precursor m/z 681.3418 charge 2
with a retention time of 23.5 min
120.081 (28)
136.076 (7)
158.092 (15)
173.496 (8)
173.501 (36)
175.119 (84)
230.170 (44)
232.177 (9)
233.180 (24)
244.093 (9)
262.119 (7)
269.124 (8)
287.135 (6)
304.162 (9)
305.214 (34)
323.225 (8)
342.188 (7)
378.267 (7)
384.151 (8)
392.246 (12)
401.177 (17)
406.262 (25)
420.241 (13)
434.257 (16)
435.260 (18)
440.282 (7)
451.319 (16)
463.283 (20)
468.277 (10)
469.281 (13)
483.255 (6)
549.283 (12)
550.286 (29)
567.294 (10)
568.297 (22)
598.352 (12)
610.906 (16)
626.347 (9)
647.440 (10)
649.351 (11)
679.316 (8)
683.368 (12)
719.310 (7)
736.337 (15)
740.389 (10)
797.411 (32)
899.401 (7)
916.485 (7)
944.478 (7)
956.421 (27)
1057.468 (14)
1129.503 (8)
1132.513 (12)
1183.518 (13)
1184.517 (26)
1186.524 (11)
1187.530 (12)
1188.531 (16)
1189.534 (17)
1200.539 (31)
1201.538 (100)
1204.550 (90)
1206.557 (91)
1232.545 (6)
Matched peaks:
120.081 immonium F
136.076 immonium Y
158.092 y1-NH3
175.119 y1
262.119 int. GGF
287.135 y2-NH3
304.162 y2
305.214 tag ion
378.267 a1
401.177 y3-NH3
406.262 b1
463.283 b2
598.352 a3
626.347 b3
679.316 y6
683.368 b4
719.310 y7-NH3
736.337 y7
740.389 b5
797.411 b6
899.401 y8
916.485 a7
944.478 b7
956.421 y9
Ranking:
1) [TMTpro]-TGYGGGFNER - 99%
Modified residues: a TMTpro tag on the N-terminus
Elemental formula: C53[13C]7H89N15[15N]2O19
Theoretical neutral mass: 1360.6696 Da
Explained intensity: 33%
Cleavages seen: 9 of 9
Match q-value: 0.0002
Observed mass: 1360.669 Da

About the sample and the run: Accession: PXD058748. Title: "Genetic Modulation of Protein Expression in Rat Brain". Origin (species): Rattus norvegicus. Recorded for this sample: material: whole brain. The protease used was trypsin. MS2 spectra: HCD, acquired on Orbitrap Fusion.